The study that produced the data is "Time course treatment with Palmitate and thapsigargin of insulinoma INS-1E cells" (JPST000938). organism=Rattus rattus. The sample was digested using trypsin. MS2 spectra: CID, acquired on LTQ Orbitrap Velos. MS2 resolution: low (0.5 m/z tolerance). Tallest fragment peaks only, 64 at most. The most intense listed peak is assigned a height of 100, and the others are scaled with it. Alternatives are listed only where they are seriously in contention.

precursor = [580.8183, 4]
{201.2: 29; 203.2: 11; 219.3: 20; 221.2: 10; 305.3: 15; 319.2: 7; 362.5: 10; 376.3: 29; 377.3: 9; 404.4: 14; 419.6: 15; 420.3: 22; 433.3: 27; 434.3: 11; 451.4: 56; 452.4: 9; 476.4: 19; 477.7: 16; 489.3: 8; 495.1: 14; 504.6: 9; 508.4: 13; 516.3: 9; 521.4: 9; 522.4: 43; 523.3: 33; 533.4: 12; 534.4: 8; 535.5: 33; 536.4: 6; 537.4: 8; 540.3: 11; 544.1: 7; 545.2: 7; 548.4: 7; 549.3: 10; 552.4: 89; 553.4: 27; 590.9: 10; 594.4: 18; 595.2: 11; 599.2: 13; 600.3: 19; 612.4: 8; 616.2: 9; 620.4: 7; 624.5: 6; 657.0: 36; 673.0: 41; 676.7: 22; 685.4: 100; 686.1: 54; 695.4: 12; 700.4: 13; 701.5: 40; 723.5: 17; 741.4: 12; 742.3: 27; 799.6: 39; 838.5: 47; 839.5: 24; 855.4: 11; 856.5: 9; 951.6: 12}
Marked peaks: y1 = 451.4 | y2 = 522.4 | y4^2 = 535.5 | y6^2 = 657.0 | y7^2 = 685.4 | y8^2 = 742.3 | y9^2 = 799.6 | b1 = 376.3 | b3 = 594.4 | b4 = 723.5 | b5 = 838.5 | b6 = 951.6 | b6^2 = 476.4 | b1 13C = 377.3 | y1 13C = 452.4 | b5 13C = 839.5
Call: [iTRAQ8plex]-AM[Oxidation]AEDLGDQDK[iTRAQ8plex]AK[iTRAQ8plex]
ID confidence: almost certain, 99%
Modified residues: an iTRAQ 8-plex tag on the N-terminus, oxidation on M2, an iTRAQ 8-plex tag on K11 and an iTRAQ 8-plex tag on K13 | Precursor mass error: -2.9 ppm | Explained intensity: 40% | Bond coverage: 9 of 12 | Residues the ladder does not order: M2-A3, D8-Q9, D10-K11